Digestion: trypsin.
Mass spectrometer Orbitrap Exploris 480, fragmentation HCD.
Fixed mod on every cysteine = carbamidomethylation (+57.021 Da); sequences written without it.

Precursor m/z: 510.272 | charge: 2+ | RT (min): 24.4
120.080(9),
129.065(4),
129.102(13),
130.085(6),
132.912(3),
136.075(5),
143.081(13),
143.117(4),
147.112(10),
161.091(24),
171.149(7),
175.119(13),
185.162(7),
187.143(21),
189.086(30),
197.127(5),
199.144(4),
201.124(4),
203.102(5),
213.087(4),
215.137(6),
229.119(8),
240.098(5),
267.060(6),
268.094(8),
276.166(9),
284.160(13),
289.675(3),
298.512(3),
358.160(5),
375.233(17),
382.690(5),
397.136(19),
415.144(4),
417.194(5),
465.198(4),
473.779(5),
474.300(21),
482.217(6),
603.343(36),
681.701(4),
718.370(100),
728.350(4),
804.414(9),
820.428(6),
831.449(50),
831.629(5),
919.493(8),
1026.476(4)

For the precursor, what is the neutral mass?
From (m/z − 1.00728) × 2 we get 1018.529 Da.

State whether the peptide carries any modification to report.
Yes, namely deamidation on N4.

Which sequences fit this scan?
STIN[Deamidated]EVVTR
How sure: 0.99

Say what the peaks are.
[(161.091, "a2"), (171.149, "internal VV-CO"), (175.119, "y1"), (187.143, "internal TI-CO"), (189.086, "b2"), (197.127, "internal TI-H2O"), (199.144, "internal VV"), (201.124, "internal VT"), (215.137, "internal TI"), (229.119, "internal IN[Deamidated]"), (276.166, "y2"), (284.160, "b3-H2O"), (358.160, "internal IN[Deamidated]E"), (375.233, "y3"), (417.194, "b4"), (474.300, "y4"), (603.343, "y5"), (718.370, "y6"), (831.449, "y7")]

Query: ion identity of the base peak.
The ion at m/z 718.370 is y6, corresponding to the last 6 residues (NEVVTR), charge 1+.

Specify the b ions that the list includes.
b2 and b4.

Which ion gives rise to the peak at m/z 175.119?
m/z 175.119 represents y1, namely the last residue (R), charge 1+.